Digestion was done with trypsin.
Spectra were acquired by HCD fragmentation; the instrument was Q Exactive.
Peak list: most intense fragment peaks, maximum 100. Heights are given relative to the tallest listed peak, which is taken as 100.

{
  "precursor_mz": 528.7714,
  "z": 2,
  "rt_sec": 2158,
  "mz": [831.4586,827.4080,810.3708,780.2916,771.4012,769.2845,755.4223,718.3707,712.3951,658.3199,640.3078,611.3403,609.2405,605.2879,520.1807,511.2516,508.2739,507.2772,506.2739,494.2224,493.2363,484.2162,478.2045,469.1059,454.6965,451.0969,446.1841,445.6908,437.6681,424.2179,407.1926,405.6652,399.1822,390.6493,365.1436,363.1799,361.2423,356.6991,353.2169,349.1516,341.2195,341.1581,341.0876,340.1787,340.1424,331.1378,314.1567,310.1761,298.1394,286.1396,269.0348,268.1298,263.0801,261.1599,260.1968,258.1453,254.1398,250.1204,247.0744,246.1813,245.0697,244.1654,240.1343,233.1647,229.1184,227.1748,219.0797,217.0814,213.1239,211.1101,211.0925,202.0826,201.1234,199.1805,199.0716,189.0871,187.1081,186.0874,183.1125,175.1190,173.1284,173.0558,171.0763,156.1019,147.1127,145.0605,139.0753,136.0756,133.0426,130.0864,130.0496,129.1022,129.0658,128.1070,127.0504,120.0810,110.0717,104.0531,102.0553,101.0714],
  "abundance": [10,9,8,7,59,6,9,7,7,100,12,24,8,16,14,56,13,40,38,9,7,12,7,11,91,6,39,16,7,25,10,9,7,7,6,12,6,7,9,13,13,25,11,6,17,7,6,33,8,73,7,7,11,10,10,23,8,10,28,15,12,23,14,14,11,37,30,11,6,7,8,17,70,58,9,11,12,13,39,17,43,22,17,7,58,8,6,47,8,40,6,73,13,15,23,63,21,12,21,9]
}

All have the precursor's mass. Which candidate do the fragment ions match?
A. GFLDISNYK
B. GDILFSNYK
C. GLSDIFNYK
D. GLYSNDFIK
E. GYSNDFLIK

Result: B, GDILFSNYK. The b and y ions that match come to 4 for A, 8 for B, 4 for C, 2 for D and 2 for E.

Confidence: 99%
Peak identities: immonium F at 120.0810, y1-H2O at 129.1022, y1-NH3 at 130.0864, immonium Y at 136.0756, a2 at 145.0605, y1 at 147.1127, b2 at 173.0558, a3 at 258.1453, b3-H2O at 268.1298, b3 at 286.1396, y2 at 310.1761, int. FSN-H2O at 331.1378, int. FSN at 349.1516, int. SNY at 365.1436, y3-NH3 at 407.1926, y3 at 424.2179, y4-H2O at 493.2363, y4-NH3 at 494.2224, y4 at 511.2516, y5-H2O at 640.3078, y5 at 658.3199, y6 at 771.4012